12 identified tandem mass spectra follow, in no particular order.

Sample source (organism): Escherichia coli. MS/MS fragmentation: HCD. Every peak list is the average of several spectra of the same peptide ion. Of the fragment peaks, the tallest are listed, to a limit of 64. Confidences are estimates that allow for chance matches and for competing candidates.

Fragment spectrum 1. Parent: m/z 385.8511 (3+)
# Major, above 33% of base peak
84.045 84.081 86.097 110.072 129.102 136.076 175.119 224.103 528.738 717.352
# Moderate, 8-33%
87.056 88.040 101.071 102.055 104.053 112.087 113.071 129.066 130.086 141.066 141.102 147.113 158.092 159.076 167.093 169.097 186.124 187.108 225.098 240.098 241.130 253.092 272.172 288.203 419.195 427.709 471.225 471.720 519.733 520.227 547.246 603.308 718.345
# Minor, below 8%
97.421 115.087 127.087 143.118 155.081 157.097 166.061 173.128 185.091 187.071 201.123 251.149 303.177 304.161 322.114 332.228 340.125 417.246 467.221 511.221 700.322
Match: VN(deam)SHNGEELR (fairly confident, 90%) or VNSHN(deam)GEELR (doubtful, 5%)
Molecular formula: C46H74N16O19; Bonds covered: 8 of 9; Stretches of unproven order: G6-E7
Assigned peaks, assuming the first: {"imm E-H2O": 84.045, "imm L/I": 86.097, "imm N": 87.056, "imm E": 102.055, "imm H": 110.072, "imm R-NH3": 112.087, "y1-NH3": 158.092, "y1": 175.119, "a2": 187.108, "y2": 288.203, "internal-N(deam)SH-H2O": 322.114, "internal-N(deam)SH": 340.125, "y3": 417.246, "y7-NH3++": 419.195, "y7++": 427.709, "y8++": 471.225, "y8++ M+1": 471.720, "y9-H2O++": 519.733, "y9-NH3++": 520.227, "y9++": 528.738, "y5": 603.308, "y6-NH3": 700.322, "y6": 717.352, "y6 M+1": 718.345}

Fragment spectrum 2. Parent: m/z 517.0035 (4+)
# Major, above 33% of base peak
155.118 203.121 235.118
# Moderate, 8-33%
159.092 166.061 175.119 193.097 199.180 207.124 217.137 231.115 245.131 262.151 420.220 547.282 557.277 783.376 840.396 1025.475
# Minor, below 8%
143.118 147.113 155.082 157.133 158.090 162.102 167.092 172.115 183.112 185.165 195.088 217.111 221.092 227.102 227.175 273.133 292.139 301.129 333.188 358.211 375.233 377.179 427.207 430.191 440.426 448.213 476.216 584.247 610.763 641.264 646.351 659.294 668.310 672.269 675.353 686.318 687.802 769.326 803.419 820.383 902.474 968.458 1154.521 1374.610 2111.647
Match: VMLLPHGYEGQGPEHSSAR (confident, 99%)
Molecular formula: C89H137N27O28S; Bonds covered: 13 of 18; Stretches of unproven order: V1-M2, L3-H6, S17-A18
Assigned peaks: {"y1-NH3": 158.090, "y1": 175.119, "a2": 203.121, "b2": 231.115, "internal-PHG": 292.139, "y3": 333.188, "internal-MLL": 358.211, "y4": 420.220, "y9-NH3++": 476.216, "y5": 557.277, "internal-PHGYE": 584.247, "internal-PHGYEG": 641.264, "y12++": 659.294, "y6-H2O": 668.310, "y6": 686.318, "y13++": 687.802, "y7": 783.376, "y8": 840.396, "y9": 968.458, "y10": 1025.475, "y11": 1154.521, "y13": 1374.610}

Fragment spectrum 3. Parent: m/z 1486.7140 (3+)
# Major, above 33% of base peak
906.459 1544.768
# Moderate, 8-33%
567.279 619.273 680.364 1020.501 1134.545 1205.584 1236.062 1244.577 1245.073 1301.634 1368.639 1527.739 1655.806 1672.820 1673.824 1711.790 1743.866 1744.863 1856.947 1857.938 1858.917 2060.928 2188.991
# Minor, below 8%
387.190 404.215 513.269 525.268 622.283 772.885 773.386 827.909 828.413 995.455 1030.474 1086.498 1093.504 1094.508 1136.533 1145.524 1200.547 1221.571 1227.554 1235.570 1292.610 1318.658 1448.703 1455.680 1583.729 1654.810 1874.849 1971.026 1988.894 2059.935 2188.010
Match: VGQIDGEAWHQFSQQYN(deam)AQTQALLAQPEIANNPELYQEK (fairly confident, 95%)
Molecular formula: C197H293N53O66; Bonds covered: 25 of 38; Stretches of unproven order: V1-D5, G6-H10, Q21-A22, P27-E28, P33-E34, Q37-K39
Assigned peaks: {"y3-NH3": 387.190, "y3": 404.215, "b5": 513.269, "internal-PEIAN": 525.268, "y4": 567.279, "y5": 680.364, "y13++": 772.885, "y13++ M+1": 773.386, "y14-H2O++": 827.909, "y14-NH3++": 828.413, "y7": 906.459, "b17++": 995.455, "y8": 1020.501, "b10": 1093.504, "y9": 1134.545, "b20++": 1145.524, "b21-H2O++": 1200.547, "y10": 1205.584, "b11": 1221.571, "b22-H2O++": 1236.062, "b22++": 1245.073, "y11": 1318.658, "b12": 1368.639, "b26-H2O++": 1448.703, "b13": 1455.680, "y13-NH3": 1527.739, "y13": 1544.768, "b14": 1583.729, "y14-H2O": 1654.810, "y14-NH3": 1655.806, "y14": 1672.820, "y14 M+1": 1673.824, "b15": 1711.790, "y15": 1743.866, "y15 M+1": 1744.863, "y16": 1856.947, "y16 M+1": 1857.938, "y16 M+2": 1858.917, "b16": 1874.849, "b18": 2060.928, "b19": 2188.991}

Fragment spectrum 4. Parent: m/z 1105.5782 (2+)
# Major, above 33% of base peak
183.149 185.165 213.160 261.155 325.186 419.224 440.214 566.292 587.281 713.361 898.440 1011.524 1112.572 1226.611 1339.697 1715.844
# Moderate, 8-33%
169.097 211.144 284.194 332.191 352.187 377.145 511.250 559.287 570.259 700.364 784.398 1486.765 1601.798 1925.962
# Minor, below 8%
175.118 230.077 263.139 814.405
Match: VLAPIN(deam)DFINTLNAFFSAGGK (confident, 99%)
Molecular formula: C103H156N24O30; Bonds covered: 15 of 20; Stretches of unproven order: V1-L2, P4-N6, G19-K21
Assigned peaks: {"internal-AP": 169.097, "internal-PI-CO": 183.149, "a2": 185.165, "internal-PI": 211.144, "b2": 213.160, "y3": 261.155, "b3": 284.194, "y4": 332.191, "y5": 419.224, "y6": 566.292, "y7": 713.361, "y8": 784.398, "y9": 898.440, "y10": 1011.524, "y11": 1112.572, "y12": 1226.611, "y13": 1339.697, "y14": 1486.765, "y15": 1601.798}

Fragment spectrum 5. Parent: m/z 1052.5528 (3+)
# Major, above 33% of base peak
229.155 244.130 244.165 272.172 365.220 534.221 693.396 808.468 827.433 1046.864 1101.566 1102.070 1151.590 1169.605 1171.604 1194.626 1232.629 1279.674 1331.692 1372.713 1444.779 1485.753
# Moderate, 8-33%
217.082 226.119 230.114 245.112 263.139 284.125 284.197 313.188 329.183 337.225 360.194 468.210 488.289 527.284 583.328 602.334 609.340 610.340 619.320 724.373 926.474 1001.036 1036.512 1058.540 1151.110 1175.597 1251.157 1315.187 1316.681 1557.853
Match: VALQDAGLSVSDIDDVILVGGQTRMPMVQK (fairly confident, 90%)
Molecular formula: C135H231N37O45S2; Bonds covered: 14 of 29; Stretches of unproven order: V1-L3, S11-V16, G21-M25, P26-K30
Assigned peaks: {"b3": 284.197, "internal-ALQ": 313.188, "internal-AGLS": 329.183, "b5": 527.284, "y5": 602.334, "precursor-NH3+++": 1046.864, "y20++": 1101.566, "y20++ M+1": 1102.070, "y21++": 1151.110, "y10": 1175.597, "y22++": 1194.626, "y11": 1232.629, "y23++": 1251.157, "y24++": 1279.674, "y25++": 1315.187, "y12": 1331.692, "y26++": 1372.713, "y13": 1444.779, "y14": 1557.853}

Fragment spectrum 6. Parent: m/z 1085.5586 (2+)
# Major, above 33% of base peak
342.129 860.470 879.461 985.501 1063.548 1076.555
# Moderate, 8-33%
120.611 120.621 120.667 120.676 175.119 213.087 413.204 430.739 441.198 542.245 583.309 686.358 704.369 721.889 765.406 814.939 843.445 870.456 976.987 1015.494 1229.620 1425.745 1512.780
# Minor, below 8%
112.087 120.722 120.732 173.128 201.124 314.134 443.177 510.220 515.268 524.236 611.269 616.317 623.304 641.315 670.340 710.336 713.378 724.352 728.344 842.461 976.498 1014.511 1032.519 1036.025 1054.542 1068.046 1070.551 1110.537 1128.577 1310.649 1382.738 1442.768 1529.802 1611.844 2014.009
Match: VTPDEVSPVTLGDNLTSNRR (fairly confident, 90%)
Molecular formula: C90H152N28O34; Bonds covered: 9 of 19; Stretches of unproven order: P3-D4, P8-L11, G12-D13, N14-R19
Assigned peaks: {"imm R-NH3": 112.087, "a2": 173.128, "y1": 175.119, "b2": 201.124, "internal-PD": 213.087, "internal-TPD": 314.134, "internal-PDE": 342.129, "b4": 413.204, "internal-PDEV": 441.198, "internal-TPDE": 443.177, "y4-NH3": 515.268, "b5-H2O": 524.236, "b5": 542.245, "internal-PVTLGD": 583.309, "y5-NH3": 616.317, "b6-H2O": 623.304, "b6": 641.315, "b7-H2O": 710.336, "y13-NH3++": 713.378, "y13++": 721.889, "b7": 728.344, "y14++": 765.406, "y15++": 814.939, "y7-H2O": 842.461, "y7-NH3": 843.445, "y7": 860.470, "y16-H2O++": 870.456, "y16++": 879.461, "y18-H2O++": 976.498, "y18-NH3++": 976.987, "y18++": 985.501, "y9-H2O": 1014.511, "y9-NH3": 1015.494, "y9": 1032.519, "y19++": 1036.025, "precursor-H2O++": 1076.555, "y10-NH3": 1128.577, "y11-NH3": 1229.620, "b13": 1310.649, "y13-NH3": 1425.745, "y13": 1442.768, "y14-NH3": 1512.780, "y14": 1529.802, "y15-NH3": 1611.844}

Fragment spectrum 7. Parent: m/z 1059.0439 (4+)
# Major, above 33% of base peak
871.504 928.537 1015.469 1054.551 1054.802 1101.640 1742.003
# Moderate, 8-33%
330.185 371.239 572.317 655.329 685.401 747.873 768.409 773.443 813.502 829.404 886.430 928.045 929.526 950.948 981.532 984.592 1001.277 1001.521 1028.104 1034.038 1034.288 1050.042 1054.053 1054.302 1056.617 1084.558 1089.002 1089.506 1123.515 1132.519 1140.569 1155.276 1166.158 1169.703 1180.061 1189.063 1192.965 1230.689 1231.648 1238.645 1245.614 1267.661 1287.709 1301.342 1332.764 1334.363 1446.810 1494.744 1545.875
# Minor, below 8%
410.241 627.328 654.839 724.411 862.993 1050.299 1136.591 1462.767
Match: VMVTSHLGR(cit)PTEGEYN(deam)EEFSLLPVVNYLKDKLSNPVR (confident, 99%)
Molecular formula: C189H298N48O60S; Bonds covered: 23 of 36; Stretches of unproven order: T4-H6, G8-R9, P10-E12, G13-N16, P23-V24, K29-D30, S33-N34, P35-R37
Assigned peaks: {"b3": 330.185, "y3": 371.239, "internal-PVVN": 410.241, "y5": 572.317, "a6": 627.328, "b6": 655.329, "y6": 685.401, "b7": 768.409, "y13++": 773.443, "y7": 813.502, "y15-NH3++": 862.993, "y15++": 871.504, "y16++": 928.045, "y16++ M+1": 928.537, "y17++": 984.592, "y35++++": 1001.521, "y18++": 1028.104, "y36++++": 1034.288, "precursor-H2O++++": 1054.551, "precursor-NH3++++": 1054.802, "y9": 1056.617, "y28+++": 1084.558, "y19++": 1101.640, "y20++": 1166.158, "y10": 1169.703, "y21++": 1230.689, "y11": 1332.764, "y12": 1446.810, "y25++": 1462.767, "y13": 1545.875, "y15": 1742.003}

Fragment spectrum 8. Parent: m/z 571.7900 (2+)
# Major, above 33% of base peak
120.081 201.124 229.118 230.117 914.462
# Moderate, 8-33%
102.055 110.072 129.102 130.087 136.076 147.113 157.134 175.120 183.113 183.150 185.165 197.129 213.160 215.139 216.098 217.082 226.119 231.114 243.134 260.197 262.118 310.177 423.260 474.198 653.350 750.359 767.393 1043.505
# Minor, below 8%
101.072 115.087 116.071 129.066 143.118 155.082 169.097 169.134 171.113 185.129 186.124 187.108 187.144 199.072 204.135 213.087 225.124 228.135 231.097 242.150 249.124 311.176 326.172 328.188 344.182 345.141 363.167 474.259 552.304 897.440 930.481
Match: VEFNTELYK (confident, 99%)
Molecular formula: C53H79N11O17; Bonds covered: 8 of 8; Stretches of unproven order: none
Assigned peaks: {"imm E": 102.055, "imm F": 120.081, "y1-H2O": 129.102, "y1-NH3": 130.087, "imm Y": 136.076, "y1": 147.113, "a2": 201.124, "internal-TE-H2O": 213.087, "internal-EL-CO": 215.139, "internal-NT": 216.098, "internal-EL-H2O": 225.124, "b2": 229.118, "internal-TE": 231.097, "internal-EL": 243.134, "internal-FN": 262.118, "y2": 310.177, "y2 M+1": 311.176, "internal-TEL-H2O": 326.172, "internal-TEL": 344.182, "internal-NTE": 345.141, "internal-FNT": 363.167, "y3": 423.260, "y4": 552.304, "y5": 653.350, "y6": 767.393, "y7-NH3": 897.440, "y7": 914.462, "y8": 1043.505}

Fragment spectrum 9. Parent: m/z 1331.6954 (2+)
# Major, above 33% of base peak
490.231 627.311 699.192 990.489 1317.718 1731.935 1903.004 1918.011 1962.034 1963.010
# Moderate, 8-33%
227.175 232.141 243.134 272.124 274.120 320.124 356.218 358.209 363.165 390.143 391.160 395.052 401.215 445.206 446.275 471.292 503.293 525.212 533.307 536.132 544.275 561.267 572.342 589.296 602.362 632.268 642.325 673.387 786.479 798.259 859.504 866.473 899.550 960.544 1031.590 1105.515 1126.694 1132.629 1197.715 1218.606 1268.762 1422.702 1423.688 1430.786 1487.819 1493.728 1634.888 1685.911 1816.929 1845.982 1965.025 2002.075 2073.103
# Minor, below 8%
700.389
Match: VGDFAVAVGN(deam)PFGLGQTATSGIVSALGR (confident, 99%)
Molecular formula: C118H188N32O38; Bonds covered: 15 of 27; Stretches of unproven order: V1-D3, F4-A5, A7-N10, G15-Q16, S20-I22, S24-L26, G27-R28
Assigned peaks: {"y2": 232.141, "b3": 272.124, "internal-GDF": 320.124, "internal-GDFA": 391.160, "b5": 490.231, "y5": 503.293, "b6": 589.296, "y6": 602.362, "b7-H2O": 642.325, "y9": 859.504, "y18++": 866.473, "y10": 960.544, "y11": 1031.590, "y12": 1132.629, "y14": 1317.718, "y15": 1430.786, "y16": 1487.819, "y17": 1634.888, "y18": 1731.935}

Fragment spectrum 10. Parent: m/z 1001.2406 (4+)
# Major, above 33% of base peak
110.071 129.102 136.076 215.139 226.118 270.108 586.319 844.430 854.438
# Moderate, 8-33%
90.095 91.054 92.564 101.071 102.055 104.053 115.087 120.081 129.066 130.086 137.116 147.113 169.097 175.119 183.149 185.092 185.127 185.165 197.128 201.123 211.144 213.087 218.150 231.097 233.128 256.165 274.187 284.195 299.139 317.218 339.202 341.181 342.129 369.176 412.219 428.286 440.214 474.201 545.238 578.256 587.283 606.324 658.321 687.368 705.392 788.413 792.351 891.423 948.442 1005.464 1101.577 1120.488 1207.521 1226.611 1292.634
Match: VKTGVGYPQLSAVIEC(cam)ADAAHGLGGMIVSDGGCTTPGDVAK (fairly confident, 90%)
Molecular formula: C170H277N47O58S3; Bonds covered: 13 of 40; Stretches of unproven order: V1-Y7, P8-G25, M26-V28, P36-D38
Assigned peaks: {"imm Q": 101.071, "imm E": 102.055, "imm M": 104.053, "imm H": 110.071, "y1-H2O": 129.102, "y1-NH3": 130.086, "imm Y": 136.076, "y1": 147.113, "y2-NH3": 201.123, "b2-NH3": 211.144, "y2": 218.150, "internal-PGD": 270.108, "internal-AVI": 284.195, "y3": 317.218, "internal-PQL": 339.202, "internal-PGDV": 369.176, "internal-PGDVA": 440.214, "internal-IEC(cam)A": 474.201, "y6": 586.319, "y7": 687.368, "b7": 705.392, "y8": 788.413, "y9": 891.423, "y10": 948.442, "y11": 1005.464, "y12": 1120.488, "y13": 1207.521, "b25++": 1226.611}

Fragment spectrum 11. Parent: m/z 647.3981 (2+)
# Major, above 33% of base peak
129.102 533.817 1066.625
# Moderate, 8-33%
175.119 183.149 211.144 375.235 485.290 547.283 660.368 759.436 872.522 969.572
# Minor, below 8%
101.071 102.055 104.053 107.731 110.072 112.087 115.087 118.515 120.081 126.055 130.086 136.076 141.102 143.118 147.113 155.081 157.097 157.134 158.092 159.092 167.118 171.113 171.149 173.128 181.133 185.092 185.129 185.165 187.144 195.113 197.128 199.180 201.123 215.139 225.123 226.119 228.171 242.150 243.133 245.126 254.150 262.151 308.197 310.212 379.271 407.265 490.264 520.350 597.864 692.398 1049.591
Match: VKPPIVIGDISR (confident, 99%)
Molecular formula: C59H104N16O16; Bonds covered: 11 of 11; Stretches of unproven order: none
Assigned peaks: {"imm R-NH3": 112.087, "internal-IG-CO": 143.118, "y1-NH3": 158.092, "internal-PP-CO": 167.118, "internal-IG": 171.113, "internal-IS-CO": 173.128, "y1": 175.119, "internal-PP": 195.113, "internal-IS": 201.123, "b2-NH3": 211.144, "b2": 228.171, "y2-NH3": 245.126, "y2": 262.151, "b3-NH3": 308.197, "internal-PIV": 310.212, "y3": 375.235, "internal-PPIV": 407.265, "y9++": 485.290, "y4": 490.264, "internal-PPIVI": 520.350, "y10++": 533.817, "y5": 547.283, "y11++": 597.864, "y6": 660.368, "y7": 759.436, "y8": 872.522, "y9": 969.572, "y10-NH3": 1049.591, "y10": 1066.625}

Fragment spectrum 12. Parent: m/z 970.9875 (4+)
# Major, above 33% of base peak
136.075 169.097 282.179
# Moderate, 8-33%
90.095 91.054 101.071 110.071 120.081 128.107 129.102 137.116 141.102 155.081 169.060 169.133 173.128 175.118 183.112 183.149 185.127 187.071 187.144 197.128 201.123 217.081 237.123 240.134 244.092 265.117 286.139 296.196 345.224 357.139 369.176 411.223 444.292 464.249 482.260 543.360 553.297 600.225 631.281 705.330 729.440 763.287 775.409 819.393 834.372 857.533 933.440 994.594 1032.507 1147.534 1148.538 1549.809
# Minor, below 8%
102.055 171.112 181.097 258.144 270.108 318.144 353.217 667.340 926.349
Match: VTIPGSDN(deam)EYYKVTLDTATYVPIDDDHKWVVLGR (fairly confident, 90%)
Molecular formula: C176H266N42O57; Bonds covered: 9 of 33; Stretches of unproven order: V1-T2, I3-V21, P22-D26, L32-G33
Assigned peaks: {"imm E": 102.055, "imm H": 110.071, "imm Y": 136.075, "a2": 173.128, "y1": 175.118, "b2-H2O": 183.112, "b2": 201.123, "b3-H2O": 296.196, "y3": 345.224, "internal-PGSD": 357.139, "y4": 444.292, "y5": 543.360, "y6": 729.440, "y13++": 775.409, "y7": 857.533, "y8": 994.594, "y13": 1549.809}